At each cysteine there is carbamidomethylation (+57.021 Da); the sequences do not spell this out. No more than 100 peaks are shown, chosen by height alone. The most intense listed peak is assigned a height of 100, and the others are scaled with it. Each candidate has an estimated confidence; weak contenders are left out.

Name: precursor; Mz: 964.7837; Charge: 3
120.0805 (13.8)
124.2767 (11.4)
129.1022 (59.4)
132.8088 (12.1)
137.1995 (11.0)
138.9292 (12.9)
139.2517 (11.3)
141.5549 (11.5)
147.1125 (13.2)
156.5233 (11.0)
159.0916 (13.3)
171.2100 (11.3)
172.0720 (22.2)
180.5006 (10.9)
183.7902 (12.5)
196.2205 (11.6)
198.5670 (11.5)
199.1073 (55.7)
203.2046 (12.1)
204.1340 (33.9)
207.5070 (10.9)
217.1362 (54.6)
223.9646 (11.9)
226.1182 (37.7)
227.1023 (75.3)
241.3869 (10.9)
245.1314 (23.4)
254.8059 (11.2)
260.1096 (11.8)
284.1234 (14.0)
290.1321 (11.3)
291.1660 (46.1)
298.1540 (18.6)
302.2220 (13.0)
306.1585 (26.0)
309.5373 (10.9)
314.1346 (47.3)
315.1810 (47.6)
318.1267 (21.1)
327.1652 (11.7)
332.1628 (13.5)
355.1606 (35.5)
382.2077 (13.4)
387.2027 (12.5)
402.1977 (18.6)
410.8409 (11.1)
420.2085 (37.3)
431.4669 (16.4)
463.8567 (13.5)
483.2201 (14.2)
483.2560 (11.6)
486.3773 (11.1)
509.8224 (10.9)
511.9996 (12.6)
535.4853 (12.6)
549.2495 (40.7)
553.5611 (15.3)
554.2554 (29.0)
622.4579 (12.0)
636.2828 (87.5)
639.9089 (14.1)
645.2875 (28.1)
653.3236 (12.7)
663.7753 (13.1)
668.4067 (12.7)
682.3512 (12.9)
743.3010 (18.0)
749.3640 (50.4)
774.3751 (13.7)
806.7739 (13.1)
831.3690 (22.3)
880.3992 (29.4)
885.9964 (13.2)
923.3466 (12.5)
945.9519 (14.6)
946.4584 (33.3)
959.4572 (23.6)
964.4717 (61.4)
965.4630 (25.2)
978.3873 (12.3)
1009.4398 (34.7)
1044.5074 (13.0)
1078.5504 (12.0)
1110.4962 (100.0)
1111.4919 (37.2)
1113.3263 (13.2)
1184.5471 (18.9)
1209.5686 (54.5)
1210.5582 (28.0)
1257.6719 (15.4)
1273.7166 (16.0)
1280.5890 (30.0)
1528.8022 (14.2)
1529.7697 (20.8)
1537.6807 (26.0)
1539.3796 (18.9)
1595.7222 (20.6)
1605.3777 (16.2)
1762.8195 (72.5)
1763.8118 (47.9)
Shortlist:
#1 GNPESSLMWKPQEQAVTEMISEESGK 0.99
Modifications: none; Elemental formula: C122H194N32O45S2; Precursor mass error: -0.8 ppm; Share of listed intensity explained: 46%; Bond coverage: 16 of 25; Protein: Sentrin-specific protease 2 (SENP2, Q9HC62); Location: 170-195; Taxon: Homo sapiens
Explained peaks: 129.1022 [y(1)-H2O], 147.1125 [y(1)], 159.0916 [imm(W)], 172.0720 [b(2)], 204.1340 [y(2)], 291.1660 [y(3)], 314.1346 [internal-PES], 332.1628 [internal-SLM], 355.1606 [internal-PQE], 402.1977 [y(4)-H2O], 420.2085 [y(4)], 483.2201 [internal-PQEQ], 483.2560 [internal-KPQE], 549.2495 [y(5)], 554.2554 [internal-PQEQA], 636.2828 [y(6)], 645.2875 [internal-PESSLM], 653.3236 [internal-PQEQAV], 749.3640 [y(7)], 880.3992 [y(8)], 945.9519 [y(17)++], 1009.4398 [y(9)], 1110.4962 [y(10)], 1111.4919 [y(10) isotope], 1209.5686 [y(11)], 1280.5890 [y(12)], 1537.6807 [y(14)], 1595.7222 [b(14)-NH3], 1762.8195 [y(16)], 1763.8118 [y(16) isotope]

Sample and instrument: The material is from Homo sapiens. Sample details: clinical group: histologically normal; time: adult; material: testis; extract: basic reversed-phase peptide fractionation; method: basic reversed-phase fractionation, LTQ Orbitrap Elite; fraction: 08. Proteolytic enzyme: trypsin. Fragmentation used: HCD.